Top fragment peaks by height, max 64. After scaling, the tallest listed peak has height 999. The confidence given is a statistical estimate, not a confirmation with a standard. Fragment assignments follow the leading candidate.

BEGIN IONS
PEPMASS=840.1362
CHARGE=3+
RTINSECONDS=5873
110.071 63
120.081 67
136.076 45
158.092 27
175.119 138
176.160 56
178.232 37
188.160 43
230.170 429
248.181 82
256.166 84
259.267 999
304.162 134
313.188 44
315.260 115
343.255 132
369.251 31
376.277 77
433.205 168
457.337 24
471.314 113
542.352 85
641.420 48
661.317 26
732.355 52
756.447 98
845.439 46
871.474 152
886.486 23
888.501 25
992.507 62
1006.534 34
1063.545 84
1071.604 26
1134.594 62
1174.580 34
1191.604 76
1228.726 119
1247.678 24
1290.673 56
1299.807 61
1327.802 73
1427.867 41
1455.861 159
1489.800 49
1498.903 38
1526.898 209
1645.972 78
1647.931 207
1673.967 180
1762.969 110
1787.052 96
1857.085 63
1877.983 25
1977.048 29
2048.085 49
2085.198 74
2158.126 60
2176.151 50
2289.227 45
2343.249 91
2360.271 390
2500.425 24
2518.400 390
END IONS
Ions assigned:
230.170,intact tag
2518.400,parent
1526.898,b10
1647.931,y12
1673.967,b11
433.205,y3
1455.861,b9
871.474,b6
175.119,y1
304.162,y2
343.255,b1
1228.726,b7
315.260,a1
471.314,b2
1762.969,y13
756.447,b5
1787.052,b12
542.352,b3
1063.545,y9
1645.972,a11
1191.604,y10
1327.802,b8
120.081,immonium F
992.507,y8
1299.807,a8
2158.126,y17-H2O
1290.673,y11
732.355,y6
2176.151,y17
2048.085,y16
641.420,b4
845.439,y7
1427.867,a9
1498.903,a10
1174.580,y10-NH3
1977.048,y15
158.092,y1-NH3
661.317,y5
1877.983,y14
457.337,int. K[+229.1629]V
Likeliest peptide: [+229.1629]-IQAVDDK[+229.1629]VQAFLALDEER [secure]
PTMs: a TMT 6/10/11-plex tag on the N-terminus and a TMT 6/10/11-plex tag on K7 | Formula: C106[13C]8H186N26[15N]2O35 | Theoretical neutral mass: 2517.3844 Da | Backbone bonds with an ion: 16 of 17 | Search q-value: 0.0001 | Precursor neutral mass: 2517.387 Da

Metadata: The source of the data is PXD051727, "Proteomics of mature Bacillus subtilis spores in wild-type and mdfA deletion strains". Species of origin: Bacillus subtilis PY79. Sample details: strain: PY79; material: mature spores; extract: high pH reversed-phase peptide fraction; fraction: 5. Protease used: trypsin. Spectra from Orbitrap Fusion.